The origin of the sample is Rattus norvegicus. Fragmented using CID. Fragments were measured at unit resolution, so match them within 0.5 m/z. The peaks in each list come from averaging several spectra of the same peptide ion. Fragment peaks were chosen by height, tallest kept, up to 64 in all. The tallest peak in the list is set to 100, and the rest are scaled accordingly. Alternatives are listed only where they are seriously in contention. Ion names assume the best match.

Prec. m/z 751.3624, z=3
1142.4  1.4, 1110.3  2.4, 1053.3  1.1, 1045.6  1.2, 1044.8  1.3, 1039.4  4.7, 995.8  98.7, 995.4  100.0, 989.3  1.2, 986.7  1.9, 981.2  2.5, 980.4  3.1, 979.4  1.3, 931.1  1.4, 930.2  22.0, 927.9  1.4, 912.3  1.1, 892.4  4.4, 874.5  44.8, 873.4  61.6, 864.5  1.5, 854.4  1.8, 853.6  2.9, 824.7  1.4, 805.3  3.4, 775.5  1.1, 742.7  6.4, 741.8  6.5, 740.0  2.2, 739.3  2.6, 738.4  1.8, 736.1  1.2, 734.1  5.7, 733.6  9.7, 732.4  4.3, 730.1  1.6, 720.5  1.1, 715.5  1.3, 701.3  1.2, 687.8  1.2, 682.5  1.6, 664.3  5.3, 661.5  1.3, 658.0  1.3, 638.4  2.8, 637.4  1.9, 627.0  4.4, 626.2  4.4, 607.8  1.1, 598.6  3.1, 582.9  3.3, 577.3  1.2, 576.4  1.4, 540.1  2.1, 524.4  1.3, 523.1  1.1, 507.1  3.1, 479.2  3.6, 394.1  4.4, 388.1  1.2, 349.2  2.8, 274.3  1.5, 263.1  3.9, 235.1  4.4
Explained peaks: {"y11²⁺": 740.0, "y14²⁺ +PVA": 873.4, "y15²⁺ +L": 930.2, "y16²⁺ +M": 995.4, "b2 +YV": 263.1, "b3 +M": 394.1, "b4 +L": 507.1, "a2": 235.1, "a4": 479.2}
ID: YVMLPVADQEKC(+57.02)ELHYEK
Reliability: firm, 99%
Lower-ranked matches: nothing close
PTMs: carbamidomethylation on C12; Matched intensity: 43%